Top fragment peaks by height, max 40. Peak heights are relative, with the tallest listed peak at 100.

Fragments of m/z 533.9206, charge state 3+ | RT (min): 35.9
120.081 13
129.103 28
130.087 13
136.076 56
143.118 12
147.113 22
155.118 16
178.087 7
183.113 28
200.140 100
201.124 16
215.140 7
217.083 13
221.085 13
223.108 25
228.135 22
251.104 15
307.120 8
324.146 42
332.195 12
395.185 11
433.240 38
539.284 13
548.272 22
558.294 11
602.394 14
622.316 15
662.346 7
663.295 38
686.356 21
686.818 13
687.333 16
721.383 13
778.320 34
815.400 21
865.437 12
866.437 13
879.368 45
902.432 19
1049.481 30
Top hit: NLWHAVTDDDTGQK (prob. 99%)
Modifications: none
Protein: Tectonin beta-propeller repeat-containing protein 2 (TECPR2, O15040)
Location: 696-709
Organism: Homo sapiens
Peak labels: y1+ 147.113, y3+ 332.195, y4+ 433.240, y5+ 548.272, y6+ 663.295, y7+ 778.320, y8+ 879.368, y10+ 1049.481, y12++ 686.818, b2+ 228.135, b5+ 622.316, b6+ 721.383, y1-H2O+ 129.103, y1-NH3+ 130.087, a2+ 200.140, internal VT-H2O 183.113, internal VT 201.124, internal TD 217.083, internal WH 324.146, internal WHA 395.185

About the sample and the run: Sample species: Homo sapiens. For these spectra the fragmentation method was HCD.